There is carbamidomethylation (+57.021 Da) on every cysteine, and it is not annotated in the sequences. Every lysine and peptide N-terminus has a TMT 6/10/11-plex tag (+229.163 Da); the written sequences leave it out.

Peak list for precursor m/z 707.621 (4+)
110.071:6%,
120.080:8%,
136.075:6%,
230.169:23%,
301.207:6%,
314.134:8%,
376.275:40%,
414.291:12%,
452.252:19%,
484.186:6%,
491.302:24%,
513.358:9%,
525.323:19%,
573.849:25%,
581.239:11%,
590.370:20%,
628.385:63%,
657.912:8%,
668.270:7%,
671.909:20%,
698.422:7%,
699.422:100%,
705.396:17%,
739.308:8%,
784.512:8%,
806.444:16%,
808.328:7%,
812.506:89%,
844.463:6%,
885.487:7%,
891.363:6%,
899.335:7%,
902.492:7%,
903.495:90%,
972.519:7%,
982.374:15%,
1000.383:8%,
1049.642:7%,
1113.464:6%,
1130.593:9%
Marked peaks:
376.275,y1 +K
491.302,y2 +D
590.370,y3 +V
705.396,y4 +D
806.444,y5 +T
903.495,y6 +P
452.252,y6 2+
301.207,b1 +A
414.291,b2 +I
513.358,b3 +V
628.385,b4 +D
699.422,b5 +A
812.506,b6 +L
885.487,y6-H2O
784.512,a6
314.134,int PTD
484.186,int PPCE
581.239,int PPPCE
668.270,int PPPCES
230.169,tag ion
Candidates, best first:
1) AIVDALPPPCESACTIPTDVDK (very high, 99%)
Modifications: only the fixed ones
Elemental formula: C117[13C]8H205N27[15N]2O40S2
Theoretical neutral mass: 2826.4549 Da
Share of listed intensity explained: 75%
Bonds covered: 12 of 21
From protein: inorganic diphosphatase (PPA1, A0ABI7YW96)
Location: 261-282
Protein's organism: Felis catus
Measured neutral mass: 2826.455 Da
Order taken from the database: P7-I16

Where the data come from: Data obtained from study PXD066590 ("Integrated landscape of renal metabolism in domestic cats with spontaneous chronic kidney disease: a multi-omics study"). Organism: Felis catus. Cleavage enzyme: trypsin. Which instrument? Orbitrap Fusion Lumos.